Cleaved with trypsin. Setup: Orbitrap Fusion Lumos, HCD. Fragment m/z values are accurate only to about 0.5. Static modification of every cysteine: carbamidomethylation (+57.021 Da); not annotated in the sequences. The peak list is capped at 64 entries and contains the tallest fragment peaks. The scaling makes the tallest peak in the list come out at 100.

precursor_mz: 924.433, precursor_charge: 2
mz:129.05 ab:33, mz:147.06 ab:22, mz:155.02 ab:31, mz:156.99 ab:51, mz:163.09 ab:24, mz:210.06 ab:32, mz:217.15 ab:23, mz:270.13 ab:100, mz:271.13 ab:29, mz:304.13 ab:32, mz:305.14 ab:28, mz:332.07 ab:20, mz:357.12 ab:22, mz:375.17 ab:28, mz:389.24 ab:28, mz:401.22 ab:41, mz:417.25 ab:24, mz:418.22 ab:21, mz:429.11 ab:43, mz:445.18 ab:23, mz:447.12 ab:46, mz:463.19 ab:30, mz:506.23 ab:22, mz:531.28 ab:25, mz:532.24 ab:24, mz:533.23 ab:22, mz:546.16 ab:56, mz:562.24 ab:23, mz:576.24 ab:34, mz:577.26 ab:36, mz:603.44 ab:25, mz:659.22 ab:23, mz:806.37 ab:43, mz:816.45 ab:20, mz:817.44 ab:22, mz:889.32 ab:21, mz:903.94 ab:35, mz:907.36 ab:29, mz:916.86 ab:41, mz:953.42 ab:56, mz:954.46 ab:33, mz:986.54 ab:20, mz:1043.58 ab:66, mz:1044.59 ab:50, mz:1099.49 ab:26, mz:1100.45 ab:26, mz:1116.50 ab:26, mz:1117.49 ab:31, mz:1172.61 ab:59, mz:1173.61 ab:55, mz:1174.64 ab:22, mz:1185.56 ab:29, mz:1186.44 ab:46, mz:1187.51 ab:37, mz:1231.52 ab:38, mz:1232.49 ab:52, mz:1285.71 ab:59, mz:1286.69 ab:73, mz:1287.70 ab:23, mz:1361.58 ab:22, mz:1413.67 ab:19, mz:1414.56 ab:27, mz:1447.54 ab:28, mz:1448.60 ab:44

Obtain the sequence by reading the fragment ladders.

The precursor, m/z 924.433 with charge state 2+, has neutral mass 1846.851 Da.

y series (read from the C-terminus; start 19.018, water plus a proton):
y1 147.06: +128.04 = K/Q
y3 375.17: +228.11 = tentatively D + L/I, or E + V, or M + P, or N + N, order unknown
y4 506.23: +131.06 = M
y5 577.26: +71.03 = A
y7 806.37: +229.11 = tentatively D + N, or K/Q + T, order unknown
y8 953.42: +147.05 = F
y9 1116.50: +163.08 = Y
y10 1231.52: +115.02 = D
y12 1447.54: +216.02 = tentatively D + T, or E + S, order unknown
MH+ minus the last y ion: 400.32 = residues left unassigned

b series, reading in from the N-terminus, initial value a proton (1.007):
b ion 156.99: +155.98 = tentatively R, or G + V, order unknown
b ion 270.13: +113.14 = L/I
b ion 401.22: +131.09 = M

Reading, N- to C-terminus: [155.98]LM[216.02]DYF[229.11]AM[228.11](K/Q) (unresolved stretches are given as masses). Mass does not tell L from I, so L stands for either.

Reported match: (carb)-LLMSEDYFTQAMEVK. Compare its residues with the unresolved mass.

- (carb)-L: calculated 156.090, observed 155.98
- SE: calculated 216.075, observed 216.02
- TQ: calculated 229.106, observed 229.11
- EV: calculated 228.111, observed 228.11
Its calculated mass is 1846.848 Da, and the precursor gives 1846.851.

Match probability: 90%
Peak annotations: 270.13 (b2); 953.42 (y8); 156.99 (b1); 806.37 (y7); 401.22 (b3); 1231.52 (y10); 577.26 (y5); 129.05 (a1); 954.46 (y8 13C); 1447.54 (y12); 375.17 (y3); 1099.49 (y9-17); 1116.50 (y9); 147.06 (y1); 506.23 (y4); 357.12 (y3-18)